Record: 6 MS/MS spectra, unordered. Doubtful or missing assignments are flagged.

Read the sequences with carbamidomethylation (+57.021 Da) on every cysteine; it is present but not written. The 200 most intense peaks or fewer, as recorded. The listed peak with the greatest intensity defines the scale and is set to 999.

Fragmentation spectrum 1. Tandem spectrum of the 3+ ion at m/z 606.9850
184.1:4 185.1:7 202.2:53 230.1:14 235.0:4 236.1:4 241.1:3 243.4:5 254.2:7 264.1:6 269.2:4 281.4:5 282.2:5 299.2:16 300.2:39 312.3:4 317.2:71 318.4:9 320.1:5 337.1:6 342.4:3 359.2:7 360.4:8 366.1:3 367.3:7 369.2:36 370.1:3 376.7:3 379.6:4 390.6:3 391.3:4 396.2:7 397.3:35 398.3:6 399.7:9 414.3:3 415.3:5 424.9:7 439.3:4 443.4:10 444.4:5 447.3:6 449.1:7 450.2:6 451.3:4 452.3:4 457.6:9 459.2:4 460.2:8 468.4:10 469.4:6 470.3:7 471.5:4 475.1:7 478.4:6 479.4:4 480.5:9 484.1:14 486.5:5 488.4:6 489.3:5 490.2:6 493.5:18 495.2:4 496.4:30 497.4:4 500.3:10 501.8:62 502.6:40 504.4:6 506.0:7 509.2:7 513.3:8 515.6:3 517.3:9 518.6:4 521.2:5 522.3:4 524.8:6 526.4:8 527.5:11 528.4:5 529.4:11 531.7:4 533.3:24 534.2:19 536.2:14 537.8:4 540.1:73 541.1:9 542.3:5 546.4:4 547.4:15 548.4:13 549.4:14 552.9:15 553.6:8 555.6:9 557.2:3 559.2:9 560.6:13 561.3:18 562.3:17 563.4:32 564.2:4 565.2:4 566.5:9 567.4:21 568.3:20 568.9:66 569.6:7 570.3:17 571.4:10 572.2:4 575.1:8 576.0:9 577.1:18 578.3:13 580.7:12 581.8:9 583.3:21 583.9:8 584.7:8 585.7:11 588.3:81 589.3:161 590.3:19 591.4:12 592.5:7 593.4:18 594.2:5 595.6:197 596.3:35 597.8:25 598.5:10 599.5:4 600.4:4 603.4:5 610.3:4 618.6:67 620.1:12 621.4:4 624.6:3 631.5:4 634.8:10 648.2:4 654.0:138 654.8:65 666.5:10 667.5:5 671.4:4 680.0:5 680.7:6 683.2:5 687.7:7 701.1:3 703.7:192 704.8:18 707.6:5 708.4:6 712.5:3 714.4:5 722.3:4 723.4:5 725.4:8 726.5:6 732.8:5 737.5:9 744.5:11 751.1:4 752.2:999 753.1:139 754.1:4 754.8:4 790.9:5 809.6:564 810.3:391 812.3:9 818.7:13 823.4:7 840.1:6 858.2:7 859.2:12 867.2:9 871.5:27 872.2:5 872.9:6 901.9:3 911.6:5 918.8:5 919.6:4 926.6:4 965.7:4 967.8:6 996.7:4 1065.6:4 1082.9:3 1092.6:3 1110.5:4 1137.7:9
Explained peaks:
533.3	y9 2+
568.9	y10 2+ +A
618.6	y11 2+ +V
654.0	y12 2+ +A
703.7	y13 2+ +V
752.2	y14 2+ +P
501.8	y14 3+
809.6	y15 2+ +D
540.1	y15 3+
202.2	b2 +SN
317.2	b3 +D
583.3	y5-H2O
300.2	b3-NH3
397.3	b4-NH3
398.3	b4-NH3 iso1
Candidates:
* SNDPVAVAFADMLKVNK | 0.90
Mods: none
Elemental formula: C80H131N21O25S
Explained intensity: 49%
Bonds covered: 7 of 16
Organism: Mus musculus

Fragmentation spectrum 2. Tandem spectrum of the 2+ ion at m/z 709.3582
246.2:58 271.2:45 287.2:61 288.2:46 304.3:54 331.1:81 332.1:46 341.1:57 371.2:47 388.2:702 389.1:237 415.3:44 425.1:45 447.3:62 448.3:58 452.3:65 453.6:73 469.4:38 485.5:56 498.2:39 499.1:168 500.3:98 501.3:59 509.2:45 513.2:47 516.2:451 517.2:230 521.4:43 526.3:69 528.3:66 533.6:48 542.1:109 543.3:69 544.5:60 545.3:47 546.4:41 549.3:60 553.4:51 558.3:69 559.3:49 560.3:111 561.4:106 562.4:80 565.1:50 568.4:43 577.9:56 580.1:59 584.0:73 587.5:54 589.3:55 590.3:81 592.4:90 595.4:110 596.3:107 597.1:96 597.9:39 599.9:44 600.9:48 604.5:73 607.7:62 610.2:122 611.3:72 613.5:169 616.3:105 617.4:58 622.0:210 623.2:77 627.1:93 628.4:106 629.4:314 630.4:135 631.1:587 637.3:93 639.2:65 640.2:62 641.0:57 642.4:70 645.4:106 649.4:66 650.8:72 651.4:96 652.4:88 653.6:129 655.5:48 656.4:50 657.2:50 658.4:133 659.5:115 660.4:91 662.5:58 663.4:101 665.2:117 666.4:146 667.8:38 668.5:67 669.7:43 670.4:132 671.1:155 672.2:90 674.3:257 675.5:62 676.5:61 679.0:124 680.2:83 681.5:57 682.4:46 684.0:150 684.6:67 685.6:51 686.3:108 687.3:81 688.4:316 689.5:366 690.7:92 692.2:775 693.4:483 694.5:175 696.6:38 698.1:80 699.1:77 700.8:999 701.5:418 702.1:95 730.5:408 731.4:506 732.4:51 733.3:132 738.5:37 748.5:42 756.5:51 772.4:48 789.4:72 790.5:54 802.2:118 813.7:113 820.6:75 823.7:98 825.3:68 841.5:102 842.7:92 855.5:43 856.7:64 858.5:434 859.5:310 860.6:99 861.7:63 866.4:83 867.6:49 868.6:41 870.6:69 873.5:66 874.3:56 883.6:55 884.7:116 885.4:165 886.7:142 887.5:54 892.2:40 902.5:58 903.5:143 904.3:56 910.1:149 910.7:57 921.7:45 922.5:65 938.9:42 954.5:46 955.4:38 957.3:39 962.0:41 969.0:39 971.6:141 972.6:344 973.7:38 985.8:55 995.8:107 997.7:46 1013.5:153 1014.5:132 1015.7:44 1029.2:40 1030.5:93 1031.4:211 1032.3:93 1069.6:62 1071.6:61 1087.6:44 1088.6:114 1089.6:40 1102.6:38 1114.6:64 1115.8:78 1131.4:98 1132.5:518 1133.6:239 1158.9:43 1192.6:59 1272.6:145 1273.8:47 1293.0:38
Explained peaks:
331.1	y3 +PSK
388.2	y4 +G
516.2	y5 +Q
629.4	y6 +L
730.5	y7 +T
858.5	y8 +Q
971.6	y9 +L
1131.4	y10 +C
287.2	b3 +TGQ
447.3	b4 +C
560.3	b5 +L
688.4	b6 +Q
789.4	b7 +T
902.5	b8 +L
1030.5	b9 +Q
1087.6	b10 +G
841.5	y8-NH3
772.4	b7-NH3
885.4	b8-NH3
1013.5	b9-NH3
1069.6	b10-H2O
700.8	p-H2O 2+
389.1	y4 iso1
630.4	y6 iso1
859.5	y8 iso1
Candidates:
* TGQCLQTLQGPSK | 0.99
Mods: only the fixed ones
Elemental formula: C58H100N18O21S
Explained intensity: 25%
Bonds covered: 8 of 12
Organism: Mus musculus

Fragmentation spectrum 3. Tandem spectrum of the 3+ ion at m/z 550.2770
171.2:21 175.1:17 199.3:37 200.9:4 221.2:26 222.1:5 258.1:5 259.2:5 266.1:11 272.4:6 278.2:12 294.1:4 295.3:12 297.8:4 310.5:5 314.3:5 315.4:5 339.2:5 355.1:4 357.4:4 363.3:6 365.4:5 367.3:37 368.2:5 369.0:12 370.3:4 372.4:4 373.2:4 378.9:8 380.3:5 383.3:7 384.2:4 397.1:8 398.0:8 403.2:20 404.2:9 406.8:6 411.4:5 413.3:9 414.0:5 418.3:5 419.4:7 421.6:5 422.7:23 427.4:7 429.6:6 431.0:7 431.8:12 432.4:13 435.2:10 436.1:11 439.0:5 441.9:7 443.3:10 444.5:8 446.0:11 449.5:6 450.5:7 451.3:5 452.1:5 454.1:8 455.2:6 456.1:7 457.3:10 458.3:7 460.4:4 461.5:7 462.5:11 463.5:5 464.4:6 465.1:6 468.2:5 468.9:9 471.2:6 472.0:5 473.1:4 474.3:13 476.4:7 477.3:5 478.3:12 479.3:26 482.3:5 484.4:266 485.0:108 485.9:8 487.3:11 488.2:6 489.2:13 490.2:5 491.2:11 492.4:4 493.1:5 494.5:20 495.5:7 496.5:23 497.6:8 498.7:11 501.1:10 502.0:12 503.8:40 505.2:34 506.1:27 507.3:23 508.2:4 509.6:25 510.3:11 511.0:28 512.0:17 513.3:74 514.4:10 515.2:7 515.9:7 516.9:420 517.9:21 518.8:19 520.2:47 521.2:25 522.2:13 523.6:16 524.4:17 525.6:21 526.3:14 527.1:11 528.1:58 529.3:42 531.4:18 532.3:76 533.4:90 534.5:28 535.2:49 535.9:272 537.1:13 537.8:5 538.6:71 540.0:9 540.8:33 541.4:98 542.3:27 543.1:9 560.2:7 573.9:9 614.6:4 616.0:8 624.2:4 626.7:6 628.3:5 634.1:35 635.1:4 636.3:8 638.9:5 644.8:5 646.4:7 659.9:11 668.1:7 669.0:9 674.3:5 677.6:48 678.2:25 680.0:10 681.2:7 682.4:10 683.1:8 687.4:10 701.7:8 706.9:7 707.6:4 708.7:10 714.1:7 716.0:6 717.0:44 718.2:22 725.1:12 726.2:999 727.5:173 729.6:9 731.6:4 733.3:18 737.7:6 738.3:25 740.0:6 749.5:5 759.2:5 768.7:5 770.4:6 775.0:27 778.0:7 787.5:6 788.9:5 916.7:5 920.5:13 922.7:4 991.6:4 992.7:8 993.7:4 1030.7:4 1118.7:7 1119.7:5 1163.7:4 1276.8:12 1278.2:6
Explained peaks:
367.3	y6 2+
496.5	y8 2+ +EE
634.1	y10 2+ +FK
677.6	y11 2+ +S
726.2	y12 2+ +P
484.4	y12 3+
516.9	y13 3+ +P
199.3	b2 +TP
717.0	y12-H2O 2+
171.2	a2
Candidates:
* TPPSFKEESDKIDR | 0.99
Mods: none
Elemental formula: C71H113N19O26
Explained intensity: 40%
Bonds covered: 6 of 13
Organism: Mus musculus

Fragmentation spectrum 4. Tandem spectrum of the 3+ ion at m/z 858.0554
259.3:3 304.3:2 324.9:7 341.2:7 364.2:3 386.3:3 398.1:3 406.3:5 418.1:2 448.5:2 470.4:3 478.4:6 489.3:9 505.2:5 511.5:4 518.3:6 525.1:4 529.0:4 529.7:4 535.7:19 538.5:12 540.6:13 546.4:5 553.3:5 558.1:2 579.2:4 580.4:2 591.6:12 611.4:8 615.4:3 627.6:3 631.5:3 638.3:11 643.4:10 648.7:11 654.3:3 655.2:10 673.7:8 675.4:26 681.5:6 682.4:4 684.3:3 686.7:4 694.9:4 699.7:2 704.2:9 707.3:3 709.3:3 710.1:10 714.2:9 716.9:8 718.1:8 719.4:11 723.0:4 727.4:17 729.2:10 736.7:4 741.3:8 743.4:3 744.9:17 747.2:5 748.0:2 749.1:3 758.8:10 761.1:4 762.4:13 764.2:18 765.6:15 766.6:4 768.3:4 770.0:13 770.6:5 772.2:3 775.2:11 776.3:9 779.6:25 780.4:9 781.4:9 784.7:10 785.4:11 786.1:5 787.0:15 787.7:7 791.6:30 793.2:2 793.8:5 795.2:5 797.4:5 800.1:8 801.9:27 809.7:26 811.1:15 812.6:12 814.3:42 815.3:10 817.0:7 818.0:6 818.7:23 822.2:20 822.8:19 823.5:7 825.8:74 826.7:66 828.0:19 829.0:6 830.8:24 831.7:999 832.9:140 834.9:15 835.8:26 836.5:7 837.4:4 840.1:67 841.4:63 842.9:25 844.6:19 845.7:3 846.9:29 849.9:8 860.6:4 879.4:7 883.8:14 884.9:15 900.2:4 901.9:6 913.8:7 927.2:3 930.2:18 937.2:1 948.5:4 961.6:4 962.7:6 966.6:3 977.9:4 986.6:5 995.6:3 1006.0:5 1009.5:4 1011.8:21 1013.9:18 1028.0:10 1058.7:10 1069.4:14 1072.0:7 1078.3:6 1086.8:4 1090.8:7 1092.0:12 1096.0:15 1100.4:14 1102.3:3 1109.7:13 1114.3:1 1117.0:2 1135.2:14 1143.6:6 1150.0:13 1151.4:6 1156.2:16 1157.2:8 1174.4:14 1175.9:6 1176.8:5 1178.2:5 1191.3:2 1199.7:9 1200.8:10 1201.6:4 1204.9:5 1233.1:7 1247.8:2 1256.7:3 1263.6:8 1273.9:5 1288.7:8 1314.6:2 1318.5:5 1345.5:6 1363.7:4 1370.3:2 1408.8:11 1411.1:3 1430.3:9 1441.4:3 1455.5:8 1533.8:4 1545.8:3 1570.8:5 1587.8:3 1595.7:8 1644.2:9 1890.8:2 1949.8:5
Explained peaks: no assignments
Candidates: no reliable match

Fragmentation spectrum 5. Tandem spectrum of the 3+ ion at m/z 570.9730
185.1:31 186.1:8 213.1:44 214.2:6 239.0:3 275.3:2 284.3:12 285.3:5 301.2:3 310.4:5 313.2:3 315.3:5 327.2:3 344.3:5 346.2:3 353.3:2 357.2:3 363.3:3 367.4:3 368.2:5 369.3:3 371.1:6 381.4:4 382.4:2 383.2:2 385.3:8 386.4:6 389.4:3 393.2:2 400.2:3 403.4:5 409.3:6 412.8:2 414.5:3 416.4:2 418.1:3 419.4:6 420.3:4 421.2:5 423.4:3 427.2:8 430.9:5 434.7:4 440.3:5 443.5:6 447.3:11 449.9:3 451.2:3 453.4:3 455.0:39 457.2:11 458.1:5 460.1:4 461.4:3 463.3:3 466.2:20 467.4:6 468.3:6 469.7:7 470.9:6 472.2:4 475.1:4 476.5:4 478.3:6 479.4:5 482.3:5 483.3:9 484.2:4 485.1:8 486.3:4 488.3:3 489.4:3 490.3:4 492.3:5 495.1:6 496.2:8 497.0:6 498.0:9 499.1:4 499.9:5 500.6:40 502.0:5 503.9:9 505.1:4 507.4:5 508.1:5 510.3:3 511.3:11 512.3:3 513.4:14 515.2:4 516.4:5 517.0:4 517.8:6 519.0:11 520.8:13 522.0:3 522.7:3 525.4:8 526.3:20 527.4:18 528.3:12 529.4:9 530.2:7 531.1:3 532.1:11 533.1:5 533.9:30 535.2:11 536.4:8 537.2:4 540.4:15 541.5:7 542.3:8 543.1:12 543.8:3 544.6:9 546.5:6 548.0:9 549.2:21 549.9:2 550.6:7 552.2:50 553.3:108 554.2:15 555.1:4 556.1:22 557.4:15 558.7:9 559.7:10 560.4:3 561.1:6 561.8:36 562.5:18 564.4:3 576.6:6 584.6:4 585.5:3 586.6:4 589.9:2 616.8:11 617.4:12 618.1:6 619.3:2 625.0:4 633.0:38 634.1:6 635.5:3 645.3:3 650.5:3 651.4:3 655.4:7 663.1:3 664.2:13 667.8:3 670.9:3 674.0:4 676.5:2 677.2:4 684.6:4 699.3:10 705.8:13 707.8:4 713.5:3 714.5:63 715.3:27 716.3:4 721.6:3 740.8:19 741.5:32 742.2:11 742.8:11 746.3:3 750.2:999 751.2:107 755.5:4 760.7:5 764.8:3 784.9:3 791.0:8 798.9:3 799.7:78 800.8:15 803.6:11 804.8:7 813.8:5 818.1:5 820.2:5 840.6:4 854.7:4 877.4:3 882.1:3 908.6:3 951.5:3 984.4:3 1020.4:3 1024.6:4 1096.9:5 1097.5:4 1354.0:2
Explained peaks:
455.0	y7 2+
633.0	y10 2+ +LKD
714.5	y11 2+ +Y
750.2	y12 2+ +A
500.6	y12 3+
799.7	y13 2+ +V
213.1	b2 +IV
185.1	a2
Candidates:
* IVAYLKDFNEDQKK | 0.90
Mods: none
Elemental formula: C78H123N19O24
Explained intensity: 47%
Bonds covered: 5 of 13
Organism: Mus musculus

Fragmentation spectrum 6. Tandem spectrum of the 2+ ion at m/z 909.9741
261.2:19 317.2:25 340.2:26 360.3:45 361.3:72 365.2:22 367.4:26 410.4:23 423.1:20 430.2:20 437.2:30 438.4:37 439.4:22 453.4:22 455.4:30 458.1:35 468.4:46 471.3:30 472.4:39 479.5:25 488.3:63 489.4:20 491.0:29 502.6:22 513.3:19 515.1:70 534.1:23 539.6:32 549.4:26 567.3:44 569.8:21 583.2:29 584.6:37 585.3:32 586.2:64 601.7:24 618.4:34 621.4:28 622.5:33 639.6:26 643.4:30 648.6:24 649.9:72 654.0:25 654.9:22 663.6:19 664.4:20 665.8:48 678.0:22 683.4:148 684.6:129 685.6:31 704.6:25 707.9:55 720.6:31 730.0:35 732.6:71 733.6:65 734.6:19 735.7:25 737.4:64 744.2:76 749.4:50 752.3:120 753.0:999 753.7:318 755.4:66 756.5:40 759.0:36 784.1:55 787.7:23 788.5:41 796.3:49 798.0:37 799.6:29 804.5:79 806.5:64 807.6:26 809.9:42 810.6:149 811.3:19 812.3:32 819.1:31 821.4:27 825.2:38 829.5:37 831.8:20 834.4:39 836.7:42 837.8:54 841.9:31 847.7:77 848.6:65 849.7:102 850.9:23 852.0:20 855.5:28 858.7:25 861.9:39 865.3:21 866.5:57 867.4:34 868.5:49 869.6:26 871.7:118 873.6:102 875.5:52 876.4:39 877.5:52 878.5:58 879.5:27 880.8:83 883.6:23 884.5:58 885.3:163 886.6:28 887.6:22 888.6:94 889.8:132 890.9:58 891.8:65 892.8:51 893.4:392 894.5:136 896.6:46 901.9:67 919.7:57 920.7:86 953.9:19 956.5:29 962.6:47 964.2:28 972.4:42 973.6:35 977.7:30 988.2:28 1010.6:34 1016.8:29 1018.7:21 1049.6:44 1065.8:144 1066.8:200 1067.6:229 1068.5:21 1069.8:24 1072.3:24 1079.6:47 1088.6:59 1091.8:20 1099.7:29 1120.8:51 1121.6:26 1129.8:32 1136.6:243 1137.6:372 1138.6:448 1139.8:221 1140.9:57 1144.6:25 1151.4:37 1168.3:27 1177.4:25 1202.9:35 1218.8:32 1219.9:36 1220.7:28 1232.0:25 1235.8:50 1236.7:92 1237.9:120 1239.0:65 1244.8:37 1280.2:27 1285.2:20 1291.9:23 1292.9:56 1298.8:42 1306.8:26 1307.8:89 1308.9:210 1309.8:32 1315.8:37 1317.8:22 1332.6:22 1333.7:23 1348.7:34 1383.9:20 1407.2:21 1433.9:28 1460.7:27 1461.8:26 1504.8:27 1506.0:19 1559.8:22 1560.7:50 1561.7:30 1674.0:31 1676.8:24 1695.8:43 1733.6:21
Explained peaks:
261.2	y2 +NK
360.3	y3 +V
488.3	y4 +K
732.6	y6 +ML
847.7	y7 +D
1065.8	y9 +FA
1136.6	y10 +A
1235.8	y11 +V
1306.8	y12 +A
752.3	y14 2+ +PV
317.2	b3 +SND
513.3	b5 +PV
683.4	b7 +AV
567.3	b6-NH3
737.4	b8-NH3
883.6	b9-H2O
884.5	b9-NH3
489.4	y4 iso1
Candidates:
* SNDPVAVAFADMLKVNK | 0.90
Mods: none
Elemental formula: C80H131N21O25S
Explained intensity: 11%
Bonds covered: 10 of 16
Organism: Mus musculus

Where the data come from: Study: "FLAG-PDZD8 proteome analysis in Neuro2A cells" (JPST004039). The sample derives from Mus musculus. The protease used was trypsin. Acquired on LTQ Orbitrap. Low-resolution MS/MS; allow 0.5 m/z on fragment masses.